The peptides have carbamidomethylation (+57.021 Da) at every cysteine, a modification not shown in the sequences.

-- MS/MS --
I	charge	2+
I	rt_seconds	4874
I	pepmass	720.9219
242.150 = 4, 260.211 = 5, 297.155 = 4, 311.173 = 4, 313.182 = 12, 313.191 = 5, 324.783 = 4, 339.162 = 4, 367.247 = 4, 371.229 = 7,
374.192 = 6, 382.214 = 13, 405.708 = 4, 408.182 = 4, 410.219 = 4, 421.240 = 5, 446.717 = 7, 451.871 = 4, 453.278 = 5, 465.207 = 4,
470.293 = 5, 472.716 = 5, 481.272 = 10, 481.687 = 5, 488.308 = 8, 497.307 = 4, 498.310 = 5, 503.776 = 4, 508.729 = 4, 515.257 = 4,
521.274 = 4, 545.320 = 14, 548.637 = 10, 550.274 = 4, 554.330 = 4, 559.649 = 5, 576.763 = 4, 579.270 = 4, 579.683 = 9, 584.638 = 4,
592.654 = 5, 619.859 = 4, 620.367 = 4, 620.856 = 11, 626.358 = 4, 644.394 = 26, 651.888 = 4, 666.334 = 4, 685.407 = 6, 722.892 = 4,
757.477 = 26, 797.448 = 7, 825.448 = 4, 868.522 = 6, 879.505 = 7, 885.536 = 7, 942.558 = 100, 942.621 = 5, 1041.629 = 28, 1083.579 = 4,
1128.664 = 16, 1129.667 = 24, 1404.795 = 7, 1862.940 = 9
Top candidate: ALQSVGQIVGEVLK 99%
PTMs: none; Formula: C64H113N17O20; Share of listed intensity explained: 53%; Backbone bonds with an ion: 9 of 13; From protein: 26S proteasome regulatory subunit 10B (PSMC6, Q2KIW6); Position in protein: 49-62; Measured neutral mass: 1439.829 Da
Peak assignments: y9 942.558 | y10 1041.629 | y7 757.477 | y6 644.394 | y11 1128.664 | y5 545.320 | b4-H2O 382.214 | b5-H2O 481.272 | y4 488.308 | b8 797.448 | y8 885.536 | b9-NH3 879.505 | y13++ 685.407 | y8-NH3 868.522 | y4-H2O 470.293 | b3 313.191 | y12-H2O++ 619.859 | internal-LQ 242.150

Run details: Species sampled: Bos taurus. Recorded for this sample: strain: Holstein (donor dams); material: pooled embryos; setting: developed in vivo; time: blastocyst. Digestion was done with trypsin. Run on timsTOF Pro.